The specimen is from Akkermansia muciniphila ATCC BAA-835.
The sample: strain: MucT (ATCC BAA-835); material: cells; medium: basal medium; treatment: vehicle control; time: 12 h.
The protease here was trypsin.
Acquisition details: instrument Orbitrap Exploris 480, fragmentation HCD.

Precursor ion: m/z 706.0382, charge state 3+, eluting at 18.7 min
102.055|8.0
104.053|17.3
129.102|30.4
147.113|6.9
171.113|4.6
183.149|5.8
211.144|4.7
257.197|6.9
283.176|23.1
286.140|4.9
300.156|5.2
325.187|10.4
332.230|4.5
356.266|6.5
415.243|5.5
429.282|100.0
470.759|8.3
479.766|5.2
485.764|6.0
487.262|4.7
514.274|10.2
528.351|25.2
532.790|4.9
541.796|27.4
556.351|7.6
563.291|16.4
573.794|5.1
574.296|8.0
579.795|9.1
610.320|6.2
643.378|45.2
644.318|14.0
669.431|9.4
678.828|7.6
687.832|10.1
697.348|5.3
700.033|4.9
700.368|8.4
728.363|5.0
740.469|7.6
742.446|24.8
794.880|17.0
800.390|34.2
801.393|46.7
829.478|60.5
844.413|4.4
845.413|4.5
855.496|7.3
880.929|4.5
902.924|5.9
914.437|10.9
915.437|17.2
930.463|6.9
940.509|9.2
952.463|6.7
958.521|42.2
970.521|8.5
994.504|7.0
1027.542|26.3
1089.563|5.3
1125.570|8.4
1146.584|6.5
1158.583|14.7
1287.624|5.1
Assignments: y1 147.113, y3 332.230, y4 429.282, y5 528.351, y6 643.378, y7 742.446, y8 829.478, y8^2 415.243, y9 958.521, y9^2 479.766, y10 1089.563, y11 1146.584, y11^2 573.794, y17^2 880.929, y18^2 930.463, y19^2 994.504, b2 257.197, b2^2 129.102, b3 356.266, b5 556.351, b6 669.431, b7 740.469, b8 855.496, b9 970.521, b9^2 485.764, b10 1027.542, b10^2 514.274, b11 1158.583, b11^2 579.795, b12 1287.624, b12^2 644.318, b13^2 687.832, b15^2 794.880, b16^2 844.413, y9-H2O 940.509, y9-H2O^2 470.759, b13-H2O^2 678.828, b14-H2O^2 728.363, prec-H2O^3 700.033, prec-NH3^3 700.368, int. PGK 283.176, int. VAE 300.156, imm. E 102.055, imm. M 104.053
Proposed peptides:
1. KKVAELADDGMESVDVPGKK	0.99
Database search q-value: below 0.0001 | Source protein: Transcription termination factor Rho (rho, B2UQ10) | Species: Akkermansia muciniphila | Precursor neutral mass: 2115.093 Da | Residues whose order the peaks leave open: A4-E5, G18-K19
Looks chimeric with: VADPLNPESPQSR (2+), giving b2 171.113, b3 286.140, y4 487.262, y5 574.296, b6 610.320, y7 800.390, y8 914.437